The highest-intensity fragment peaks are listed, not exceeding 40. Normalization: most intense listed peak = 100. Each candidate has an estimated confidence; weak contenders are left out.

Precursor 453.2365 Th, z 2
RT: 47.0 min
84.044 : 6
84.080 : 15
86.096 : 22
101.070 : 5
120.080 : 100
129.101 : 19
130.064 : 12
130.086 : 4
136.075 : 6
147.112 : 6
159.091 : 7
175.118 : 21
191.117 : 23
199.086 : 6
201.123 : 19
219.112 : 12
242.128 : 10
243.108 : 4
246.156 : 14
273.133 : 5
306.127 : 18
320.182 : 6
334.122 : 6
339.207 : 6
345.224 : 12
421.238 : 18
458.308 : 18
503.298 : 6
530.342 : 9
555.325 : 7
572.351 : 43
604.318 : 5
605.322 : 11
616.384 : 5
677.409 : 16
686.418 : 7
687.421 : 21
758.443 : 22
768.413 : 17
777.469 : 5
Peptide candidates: {"M(+15.99)WNLVAR": "99%"}
Modified residues: oxidation on M1
Molecular formula: C40H64N12O10S
Calculated monoisotopic mass: 904.4589 Da
Precursor mass error: -0.5 ppm
Matched intensity: 32%
Backbone bonds with an ion: 5 of 6
Taxon: Pisum sativum
Observed mass: 904.458 Da
Fragment ions:
84.044 : 6 (?)
84.080 : 15 (?)
86.096 : 22 (immonium L/I)
101.070 : 5 (?)
120.080 : 100 (?)
129.101 : 19 (?)
130.064 : 12 (?)
130.086 : 4 (?)
136.075 : 6 (?)
147.112 : 6 (?)
159.091 : 7 (immonium W)
175.118 : 21 (y1)
191.117 : 23 (?)
199.086 : 6 (?)
201.123 : 19 (?)
219.112 : 12 (?)
242.128 : 10 (?)
243.108 : 4 (?)
246.156 : 14 (y2)
273.133 : 5 (?)
306.127 : 18 (a2)
320.182 : 6 (?)
334.122 : 6 (b2)
339.207 : 6 (?)
345.224 : 12 (y3)
421.238 : 18 (prec-CH4SO^2+)
458.308 : 18 (y4)
503.298 : 6 (?)
530.342 : 9 (?)
555.325 : 7 (y5-NH3)
572.351 : 43 (y5)
604.318 : 5 (?)
605.322 : 11 (?)
616.384 : 5 (?)
677.409 : 16 (?)
686.418 : 7 (?)
687.421 : 21 (?)
758.443 : 22 (?)
768.413 : 17 (?)
777.469 : 5 (?)

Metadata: The biological material was derived from Lathyrus oleraceus. The digestion used trypsin. The instrument used was Orbitrap Eclipse.